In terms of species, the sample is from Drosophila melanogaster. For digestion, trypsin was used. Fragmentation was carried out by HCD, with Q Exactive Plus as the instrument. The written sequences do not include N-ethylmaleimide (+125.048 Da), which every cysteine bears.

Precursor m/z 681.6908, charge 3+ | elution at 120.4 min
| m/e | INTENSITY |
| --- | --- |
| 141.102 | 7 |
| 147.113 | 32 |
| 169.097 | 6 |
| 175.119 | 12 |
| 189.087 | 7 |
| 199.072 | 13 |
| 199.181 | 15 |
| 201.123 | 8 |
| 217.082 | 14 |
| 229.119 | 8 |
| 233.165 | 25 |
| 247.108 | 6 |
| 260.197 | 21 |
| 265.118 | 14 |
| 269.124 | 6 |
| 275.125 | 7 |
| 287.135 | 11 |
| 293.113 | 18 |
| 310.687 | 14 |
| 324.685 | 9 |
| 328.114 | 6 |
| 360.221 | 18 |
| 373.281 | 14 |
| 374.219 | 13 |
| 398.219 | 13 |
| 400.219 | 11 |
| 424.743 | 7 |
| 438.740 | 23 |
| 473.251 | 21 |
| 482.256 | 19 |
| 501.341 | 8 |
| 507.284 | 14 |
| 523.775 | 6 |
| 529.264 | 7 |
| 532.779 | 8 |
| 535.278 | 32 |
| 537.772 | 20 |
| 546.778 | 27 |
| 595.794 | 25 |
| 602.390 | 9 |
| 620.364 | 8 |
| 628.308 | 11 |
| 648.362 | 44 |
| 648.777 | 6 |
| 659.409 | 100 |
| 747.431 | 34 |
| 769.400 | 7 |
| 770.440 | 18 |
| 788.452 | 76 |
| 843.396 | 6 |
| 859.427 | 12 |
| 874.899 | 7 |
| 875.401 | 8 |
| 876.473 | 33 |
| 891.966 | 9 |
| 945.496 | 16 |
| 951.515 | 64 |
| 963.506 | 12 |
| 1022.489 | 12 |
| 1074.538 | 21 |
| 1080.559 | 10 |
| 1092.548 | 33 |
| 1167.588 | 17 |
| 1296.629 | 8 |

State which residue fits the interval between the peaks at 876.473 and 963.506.
Subtraction gives 87.033, which matches the residue mass of serine (S) (87.032).

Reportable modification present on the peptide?
None.

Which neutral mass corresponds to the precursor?
The expression (m/z − 1.00728) × 3 evaluates to 2042.051 Da.

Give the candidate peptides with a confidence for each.
LFHHIVESEYEGTQILK
Confidence: 99%

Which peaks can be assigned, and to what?
659.41 -> y6; 788.45 -> y7; 951.52 -> y8; 648.36 -> b5; 747.43 -> b6; 1092.55 -> b9; 876.47 -> b7; 147.11 -> y1; 535.28 -> b4; 546.78 -> b9++; 233.17 -> a2; 438.74 -> b7++; 1074.54 -> b9-H2O; 473.25 -> b8-H2O++; 260.20 -> y2; 537.77 -> b9-H2O++; 482.26 -> b8++; 770.44 -> y7-H2O; 293.11 -> internal EY; 1167.59 -> y10; 945.50 -> b8-H2O; 265.12 -> internal EY-CO; 217.08 -> internal ES; 373.28 -> y3; 507.28 -> a4; 374.22 -> b6++; 199.07 -> internal ES-H2O; 398.22 -> b3; 963.51 -> b8; 287.14 -> internal GTQ; 400.22 -> internal GTQI; 628.31 -> b10++; 1080.56 -> y9; 602.39 -> y5; 324.69 -> b5++; 620.36 -> a5; 229.12 -> internal VE; 1296.63 -> y11; 201.12 -> internal VE-CO; 501.34 -> y4; 275.13 -> internal HH; 189.09 -> internal ES-CO; 269.12 -> internal GTQ-H2O

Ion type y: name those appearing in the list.
y1, y2, y3, y4, y5, y6, y7, y8, y9, y10 and y11.

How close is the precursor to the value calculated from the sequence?
The theoretical value, m/z 681.6897, yields a relative error of +1.6 ppm.

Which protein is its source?
Structural maintenance of chromosomes protein (SMC3, Q24098), residues 590 to 606 (not unique: other genes encoding it, 2).

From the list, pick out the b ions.
b3, b4, b5, b6, b7, b8, b9 and b10.